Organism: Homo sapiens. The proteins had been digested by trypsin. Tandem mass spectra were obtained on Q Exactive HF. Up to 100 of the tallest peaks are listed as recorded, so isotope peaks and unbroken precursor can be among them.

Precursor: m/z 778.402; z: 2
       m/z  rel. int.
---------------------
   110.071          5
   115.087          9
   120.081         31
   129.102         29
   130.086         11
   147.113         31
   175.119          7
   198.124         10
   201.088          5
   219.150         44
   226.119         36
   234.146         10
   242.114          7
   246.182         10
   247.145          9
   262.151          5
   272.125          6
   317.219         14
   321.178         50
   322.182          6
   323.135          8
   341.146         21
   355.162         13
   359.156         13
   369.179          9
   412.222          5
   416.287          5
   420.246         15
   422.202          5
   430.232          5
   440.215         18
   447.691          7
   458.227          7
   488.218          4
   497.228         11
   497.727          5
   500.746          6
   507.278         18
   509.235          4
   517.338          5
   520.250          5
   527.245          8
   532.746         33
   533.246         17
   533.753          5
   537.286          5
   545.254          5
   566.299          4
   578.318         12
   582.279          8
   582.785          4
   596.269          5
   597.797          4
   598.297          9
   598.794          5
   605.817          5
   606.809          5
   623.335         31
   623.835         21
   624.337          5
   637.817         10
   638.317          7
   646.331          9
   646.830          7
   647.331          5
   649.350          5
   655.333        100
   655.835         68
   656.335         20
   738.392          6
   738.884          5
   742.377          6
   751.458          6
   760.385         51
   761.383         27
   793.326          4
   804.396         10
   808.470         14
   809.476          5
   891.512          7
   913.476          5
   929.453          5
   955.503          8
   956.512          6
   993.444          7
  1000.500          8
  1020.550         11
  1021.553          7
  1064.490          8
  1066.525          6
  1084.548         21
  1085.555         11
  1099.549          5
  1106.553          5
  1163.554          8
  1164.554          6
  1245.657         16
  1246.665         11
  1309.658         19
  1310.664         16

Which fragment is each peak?
655.333	y12 2+
655.835	y12 2+ M+1
219.150	a2
120.081	imm F
147.113	y1
623.335	y12-CH4SO 2+
129.102	y1-H2O
623.835	y12-CH4SO 2+ M+1
1084.548	y10
656.335	y12 2+ M+2
1309.658	y12
1310.664	y12 M+1
1245.657	y12-CH4SO
808.470	y8
317.219	y3
355.162	int PQE
1085.555	y10 M+1
1020.550	y10-CH4SO
130.086	y1-NH3
1246.665	y12-CH4SO M+1
246.182	y2
646.331	y12-H2O 2+
598.297	y11-NH3 2+
247.145	b2
955.503	y9
891.512	y9-CH4SO
1021.553	y10-CH4SO M+1
646.830	y12-H2O 2+ M+1
956.512	y9 M+1
606.809	y11 2+
517.338	y5
416.287	y4
110.071	imm H
598.794	y11-NH3 2+ M+1
624.337	y12-CH4SO 2+ M+2
809.476	y8 M+1
647.331	y12-H2O 2+ M+2
597.797	y11-H2O 2+

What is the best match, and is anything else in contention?
FVPQEM(ox)GPHTVAVK
Assignment confidence: 0.99

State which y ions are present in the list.
y1, y2, y3, y4, y5, y8, y9, y10, y11 and y12.

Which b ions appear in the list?
b2.

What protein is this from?
Filamin-C (FLNC, Q14315), residues 2278 to 2291.

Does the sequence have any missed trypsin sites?
None present.